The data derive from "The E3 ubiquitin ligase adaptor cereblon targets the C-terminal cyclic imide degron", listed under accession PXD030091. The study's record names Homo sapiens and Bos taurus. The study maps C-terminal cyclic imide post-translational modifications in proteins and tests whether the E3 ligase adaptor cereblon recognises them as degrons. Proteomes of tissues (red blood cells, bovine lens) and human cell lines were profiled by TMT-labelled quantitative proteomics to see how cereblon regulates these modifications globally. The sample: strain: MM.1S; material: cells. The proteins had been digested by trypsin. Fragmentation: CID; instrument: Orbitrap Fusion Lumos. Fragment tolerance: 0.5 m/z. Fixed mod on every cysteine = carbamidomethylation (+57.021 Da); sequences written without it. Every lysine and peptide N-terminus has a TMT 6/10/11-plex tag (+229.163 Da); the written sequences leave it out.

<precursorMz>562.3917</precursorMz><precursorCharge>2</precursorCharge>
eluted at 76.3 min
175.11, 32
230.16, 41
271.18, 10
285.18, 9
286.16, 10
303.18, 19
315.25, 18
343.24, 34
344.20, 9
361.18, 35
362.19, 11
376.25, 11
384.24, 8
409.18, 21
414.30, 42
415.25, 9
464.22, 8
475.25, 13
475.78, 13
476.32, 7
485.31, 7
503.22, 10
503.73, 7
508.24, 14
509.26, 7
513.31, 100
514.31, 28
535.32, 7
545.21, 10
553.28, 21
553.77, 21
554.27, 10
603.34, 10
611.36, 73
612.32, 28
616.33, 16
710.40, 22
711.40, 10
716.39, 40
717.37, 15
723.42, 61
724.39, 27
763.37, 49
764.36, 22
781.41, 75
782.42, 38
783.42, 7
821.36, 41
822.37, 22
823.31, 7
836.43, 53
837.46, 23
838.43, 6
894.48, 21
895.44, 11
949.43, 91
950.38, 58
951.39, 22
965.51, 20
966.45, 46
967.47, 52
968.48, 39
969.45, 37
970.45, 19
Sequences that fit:
1. LAVPIILR | 0.99
Modified residues: only the fixed ones
Molecular formula: C51[13C]4H99N12[15N]O11
Theoretical neutral mass: 1122.7692 Da
Intensity explained: 43%
Protein match: Alpha-fetoprotein (AFP, Q3SZ57)
Position in protein: 366-373
Observed mass: 1122.769 Da
Peak labels:
175.11	y1
514.31	y4
611.36	y5
710.40	y6
781.41	y7
343.24	b1
414.30	b2
513.31	b3
723.42	b5
836.43	b6
271.18	y2-NH3
384.24	y3-NH3
315.25	a1
485.31	a3
553.28	prec-H2O^2+
415.25	b2 isotope
612.32	y5 isotope
711.40	y6 isotope
724.39	b5 isotope
782.42	y7 isotope
837.46	b6 isotope